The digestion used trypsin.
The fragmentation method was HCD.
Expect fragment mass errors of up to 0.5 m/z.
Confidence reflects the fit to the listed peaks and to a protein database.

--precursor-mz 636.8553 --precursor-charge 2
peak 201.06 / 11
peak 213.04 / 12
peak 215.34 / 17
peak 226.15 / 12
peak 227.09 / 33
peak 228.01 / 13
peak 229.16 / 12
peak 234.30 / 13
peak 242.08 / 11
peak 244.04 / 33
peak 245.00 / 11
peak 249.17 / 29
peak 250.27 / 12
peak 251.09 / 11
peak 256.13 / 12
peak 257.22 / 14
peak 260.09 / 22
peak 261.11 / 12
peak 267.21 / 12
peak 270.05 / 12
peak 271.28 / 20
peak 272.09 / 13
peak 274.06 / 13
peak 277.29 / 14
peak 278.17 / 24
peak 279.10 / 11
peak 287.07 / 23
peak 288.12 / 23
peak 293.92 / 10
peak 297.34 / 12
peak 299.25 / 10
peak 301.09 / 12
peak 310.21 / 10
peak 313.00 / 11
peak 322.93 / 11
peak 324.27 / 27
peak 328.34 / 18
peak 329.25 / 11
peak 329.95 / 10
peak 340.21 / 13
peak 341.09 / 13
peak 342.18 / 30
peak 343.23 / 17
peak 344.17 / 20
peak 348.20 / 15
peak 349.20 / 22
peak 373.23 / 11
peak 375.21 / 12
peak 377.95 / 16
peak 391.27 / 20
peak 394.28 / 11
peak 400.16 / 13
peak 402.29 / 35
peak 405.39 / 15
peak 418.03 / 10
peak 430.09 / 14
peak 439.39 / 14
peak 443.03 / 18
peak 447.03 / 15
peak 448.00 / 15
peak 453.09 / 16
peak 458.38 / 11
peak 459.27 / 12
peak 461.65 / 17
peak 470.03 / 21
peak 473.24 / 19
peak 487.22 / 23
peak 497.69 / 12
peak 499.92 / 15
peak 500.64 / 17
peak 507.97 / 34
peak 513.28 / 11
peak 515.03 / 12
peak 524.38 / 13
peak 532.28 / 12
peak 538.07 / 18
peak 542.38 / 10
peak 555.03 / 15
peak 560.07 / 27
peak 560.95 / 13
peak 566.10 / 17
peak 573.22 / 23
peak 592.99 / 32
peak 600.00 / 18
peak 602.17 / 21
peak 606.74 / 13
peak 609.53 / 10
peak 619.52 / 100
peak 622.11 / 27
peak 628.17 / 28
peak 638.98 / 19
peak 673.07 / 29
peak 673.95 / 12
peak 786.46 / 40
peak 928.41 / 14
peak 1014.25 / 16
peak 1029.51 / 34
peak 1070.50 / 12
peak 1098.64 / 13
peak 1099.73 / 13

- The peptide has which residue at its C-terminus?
  R, that is, arginine.

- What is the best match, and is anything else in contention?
  SRNELISQAVR
Confidence: 99%

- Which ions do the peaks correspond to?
  226.15: b2-H2O
227.09: b2-NH3
244.04: b2
256.13: y2-H2O
274.06: y2
341.09: b3-NH3
458.38: y8 2+
473.24: y4
487.22: b4
786.46: y7
928.41: b8
1029.51: y9

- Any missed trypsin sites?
  It contains 1, located after R2.